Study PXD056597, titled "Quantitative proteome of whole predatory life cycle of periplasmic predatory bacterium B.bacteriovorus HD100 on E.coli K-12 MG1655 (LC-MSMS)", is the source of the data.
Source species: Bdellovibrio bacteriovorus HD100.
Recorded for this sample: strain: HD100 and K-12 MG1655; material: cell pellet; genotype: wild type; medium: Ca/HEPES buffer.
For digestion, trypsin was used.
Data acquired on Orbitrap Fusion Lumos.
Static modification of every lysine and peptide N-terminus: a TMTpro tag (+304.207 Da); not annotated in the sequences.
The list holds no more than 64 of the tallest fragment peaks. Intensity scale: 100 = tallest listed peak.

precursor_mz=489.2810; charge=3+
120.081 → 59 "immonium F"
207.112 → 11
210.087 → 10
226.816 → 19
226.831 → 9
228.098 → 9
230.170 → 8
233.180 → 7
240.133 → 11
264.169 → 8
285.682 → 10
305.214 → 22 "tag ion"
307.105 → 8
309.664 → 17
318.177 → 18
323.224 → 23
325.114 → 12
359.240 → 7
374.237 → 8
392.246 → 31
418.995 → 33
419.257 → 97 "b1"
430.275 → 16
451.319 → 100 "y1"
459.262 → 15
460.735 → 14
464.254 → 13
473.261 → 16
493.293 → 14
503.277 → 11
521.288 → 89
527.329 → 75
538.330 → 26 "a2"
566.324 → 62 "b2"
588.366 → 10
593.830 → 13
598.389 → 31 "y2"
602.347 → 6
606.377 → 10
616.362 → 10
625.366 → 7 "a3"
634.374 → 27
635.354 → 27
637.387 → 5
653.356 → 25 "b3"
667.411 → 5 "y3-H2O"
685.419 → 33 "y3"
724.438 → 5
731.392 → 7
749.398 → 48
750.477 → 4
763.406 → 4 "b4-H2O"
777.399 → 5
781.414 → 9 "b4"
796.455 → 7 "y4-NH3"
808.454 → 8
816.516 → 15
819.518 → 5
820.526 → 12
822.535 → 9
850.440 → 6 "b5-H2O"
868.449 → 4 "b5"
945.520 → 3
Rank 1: NFSQSFK
Estimated probability: 0.99
Modified residues: only the fixed ones | Error: -0.7 ppm | Explained intensity: 40% | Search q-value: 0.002 | From protein: Mpl protein (mpl, Q6MLQ5) | Organism: Bdellovibrio bacteriovorus | Precursor neutral mass: 1464.821 Da | Residues whose order the peaks leave open: none